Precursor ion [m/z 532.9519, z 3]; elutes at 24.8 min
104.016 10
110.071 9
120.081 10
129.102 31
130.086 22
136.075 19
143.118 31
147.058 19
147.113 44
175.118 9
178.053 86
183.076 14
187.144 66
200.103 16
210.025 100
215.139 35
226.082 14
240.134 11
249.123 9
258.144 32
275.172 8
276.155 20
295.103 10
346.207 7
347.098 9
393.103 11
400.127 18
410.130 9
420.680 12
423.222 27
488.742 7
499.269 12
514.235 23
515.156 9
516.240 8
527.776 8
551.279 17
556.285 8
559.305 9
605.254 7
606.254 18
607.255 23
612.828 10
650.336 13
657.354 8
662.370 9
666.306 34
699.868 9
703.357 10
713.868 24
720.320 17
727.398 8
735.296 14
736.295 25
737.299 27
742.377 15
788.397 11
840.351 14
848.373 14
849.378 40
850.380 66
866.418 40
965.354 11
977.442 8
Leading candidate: LC[+57.0215]VLH[+57.0215]EKTPVSEK [15%]; alternatively LC[+57.0215]VLHE[+57.0215]KTPVSEK [15%]; alternatively LC[+57.0215]VLHEK[+57.0215]TPVSEK [5%]
The peaks do not settle the modification site.
Ions assigned, assuming the first: y1 147.113 | y2-H2O 258.144 | y1-H2O 129.102 | y1-NH3 130.086 | y2 276.155 | y12++ 742.377 | y10++ 612.828 | H immonium 110.071 | y11++ 662.370 | y5 559.305 | y9++ 556.285

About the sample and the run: Taxonomy: Mus musculus. Experimental condition: material: keratinocytes; genotype: Cre-inducible TurboID-MAP3K1 transgenic. Protein digestion was performed with trypsin. The instrument in this experiment was Orbitrap Eclipse; ions were fragmented by HCD.